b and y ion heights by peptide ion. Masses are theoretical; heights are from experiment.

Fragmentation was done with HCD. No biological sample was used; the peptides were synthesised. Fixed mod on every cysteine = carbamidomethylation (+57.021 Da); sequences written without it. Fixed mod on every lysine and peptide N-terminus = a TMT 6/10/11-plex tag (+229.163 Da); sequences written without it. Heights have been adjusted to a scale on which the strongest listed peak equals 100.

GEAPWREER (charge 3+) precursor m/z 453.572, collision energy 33
175.119 57 y1
287.192 4 b1
304.162 71 y2
416.234 71 b2
433.204 21 y3
436.722 11 y6++
463.756 25 b6++
472.241 86 y7++
487.271 100 b3
528.277 43 b7++
592.799 29 b8++

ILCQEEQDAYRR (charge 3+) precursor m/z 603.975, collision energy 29
175.119 22 y1
283.164 100 y4++
331.220 1 y2
340.677 2 y5++
343.254 11 b1
404.707 37 y6++
456.338 19 b2
469.228 37 y7++
494.283 2 y3
533.749 2 y8++
565.320 5 y4
616.369 25 b3
677.794 3 y10++
680.347 5 y5
734.336 20 y11++
744.428 15 b4
808.406 2 y6
818.404 46 b11++
873.470 24 b5
1002.513 17 b6
1130.571 2 b7
1245.598 26 b8

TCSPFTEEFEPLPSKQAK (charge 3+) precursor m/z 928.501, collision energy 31
331.218 8 b1
376.276 13 y1
447.313 7 y2
466.818 3 y4++
491.249 9 b2
558.861 83 y6++
575.371 8 y3
578.281 23 b3
615.403 3 y7++
663.929 100 y8++
728.450 11 y9++
801.985 13 y10++
822.402 18 b5
866.506 8 y11++
923.449 14 b6
931.027 4 y12++
932.629 3 y4
981.551 4 y13++
1019.661 5 y5
1052.492 19 b7
1055.085 1 y14++
1103.612 16 y15++
1105.066 6 b15++
1116.714 62 y6
1147.128 6 y16++
1169.095 6 b16++
1181.535 33 b8
1204.614 6 b17++
1227.143 6 y17++
1229.798 5 y7
1326.851 34 y8
1328.603 11 b9
1455.894 5 y9
1457.646 36 b10
1554.698 2 b11
1602.962 2 y10
1667.782 9 b12
1732.005 1 y11

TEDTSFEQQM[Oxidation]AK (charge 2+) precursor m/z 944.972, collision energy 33
331.218 23 b1
376.276 53 y1
447.313 35 y2
460.260 28 b2
575.287 100 b3
594.348 9 y3
676.335 14 b4
722.407 5 y4
763.367 12 b5
850.465 7 y5
910.436 12 b6
979.508 2 y6
1039.478 16 b7
1167.537 9 b8
1213.608 2 y8
1295.595 7 b9
1314.656 7 y9

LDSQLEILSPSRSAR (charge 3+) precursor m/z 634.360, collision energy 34
175.119 53 y1
245.148 2 y4++
246.156 4 y2
333.188 9 y3
337.191 25 y6++
343.254 15 b1
380.707 18 y7++
437.249 11 y8++
458.281 41 b2
493.791 100 y9++
545.313 10 b3
558.312 7 y10++
614.854 10 y11++
673.372 85 b4
678.883 4 y12++
722.399 61 y13++
760.406 17 y7
779.913 20 y14++
784.946 6 b12++
786.456 27 b5
828.462 7 b13++
863.980 22 b14++
873.490 65 y8
915.498 60 b6
986.574 4 y9
1028.583 17 b7
1141.667 3 b8
1228.699 2 y11

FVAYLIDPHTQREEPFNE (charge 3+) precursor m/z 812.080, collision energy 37
148.060 5 y1
262.103 15 y2
377.239 34 b1
409.172 2 y3
476.307 39 b2
506.225 16 y4
547.344 73 b3
635.267 10 y5
643.361 1 b9++
643.792 11 y10++
692.318 14 y11++
693.885 1 b10++
710.407 93 b4
823.492 67 b5
835.964 1 b12++
900.486 3 b13++
920.411 5 y7
936.576 16 b6
965.007 8 b14++
1048.469 11 y8
1051.603 100 b7
1087.068 1 b16++
1149.517 43 y9
1286.576 10 y10
1383.629 21 y11
1498.656 3 y12

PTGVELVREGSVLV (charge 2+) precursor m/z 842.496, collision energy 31
231.170 11 y2
428.271 14 b2
485.292 9 b3
541.332 21 b8++
584.361 9 b4
605.853 17 b9++
634.364 8 b10++
677.880 21 b11++
713.403 36 b5
727.414 59 b12++
759.436 7 y7
783.956 100 b13++
826.487 16 b6
858.504 5 y8
925.556 17 b7
971.588 14 y9
1100.631 12 y10
1199.699 6 y11
1256.721 12 y12
1357.769 11 y13

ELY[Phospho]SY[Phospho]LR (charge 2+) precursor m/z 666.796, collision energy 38
175.119 52 y1
288.203 9 y2
359.213 100 b1
472.297 13 b2
531.233 2 y3
715.327 9 b3
802.359 10 b4
861.294 4 y5
974.378 4 y6
1045.388 7 b5

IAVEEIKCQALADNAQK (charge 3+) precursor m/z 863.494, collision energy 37
343.254 100 b1
376.276 89 y1
414.291 98 b2
504.334 35 y2
513.360 49 b3
575.371 26 y3
621.397 19 b7++
642.402 62 b4
689.414 50 y4
765.442 29 b9++
771.445 76 b5
800.960 19 b10++
804.441 21 y5
852.977 4 y11++
875.478 27 y6
884.529 32 b6
893.021 3 b12++
950.534 10 b13++
988.562 19 y7
1007.556 5 b14++
1059.600 17 y8
1123.614 3 y16++
1187.658 14 y9
1347.689 10 y10
1529.876 6 b9

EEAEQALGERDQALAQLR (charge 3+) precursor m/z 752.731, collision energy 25
175.119 50 y1
288.203 5 y2
359.213 11 b1
487.299 11 y4
488.255 13 b2
535.807 30 y9++
559.292 8 b3
628.839 5 y11++
671.420 7 y6
671.844 14 b10++
685.381 9 y12++
688.335 28 b4
729.357 100 b11++
784.929 54 y14++
793.386 9 b12++
799.478 40 y7
816.394 8 b5
828.905 16 b13++
884.969 28 y16++
885.447 56 b14++
887.431 16 b6
914.505 9 y8
920.966 27 b15++
949.490 15 y17++
984.995 50 b16++
1000.515 12 b7
1041.537 56 b17++
1186.579 14 b9